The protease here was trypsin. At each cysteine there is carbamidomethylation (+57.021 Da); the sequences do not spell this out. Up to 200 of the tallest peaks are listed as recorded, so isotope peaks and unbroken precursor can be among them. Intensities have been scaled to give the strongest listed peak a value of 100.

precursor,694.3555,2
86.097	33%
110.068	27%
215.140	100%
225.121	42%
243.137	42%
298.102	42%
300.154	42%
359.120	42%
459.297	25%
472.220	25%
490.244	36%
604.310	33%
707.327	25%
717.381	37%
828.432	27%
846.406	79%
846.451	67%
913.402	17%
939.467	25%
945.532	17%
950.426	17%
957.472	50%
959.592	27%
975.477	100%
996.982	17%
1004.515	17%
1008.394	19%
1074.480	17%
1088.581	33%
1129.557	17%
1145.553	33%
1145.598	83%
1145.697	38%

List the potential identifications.
ELGLEEINDEVK [99%]

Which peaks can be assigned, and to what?
86.097: L/I immonium | 215.140: a_2+ | 225.121: b_2-H2O+ | 243.137: b_2+ | 300.154: b_3+ | 359.120: internal NDE | 490.244: y_4+ | 717.381: y_6+ | 846.406: y_7+ | 975.477: y_8+ | 1145.553: y_10+

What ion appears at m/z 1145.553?
m/z 1145.553 is labelled y_10+, which refers to the last 10 residues (GLEEINDEVK), charge 1+.

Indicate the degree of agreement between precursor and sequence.
The theoretical m/z is 694.3512, which gives an error of +6.2 ppm.

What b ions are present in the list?
b2 and b3.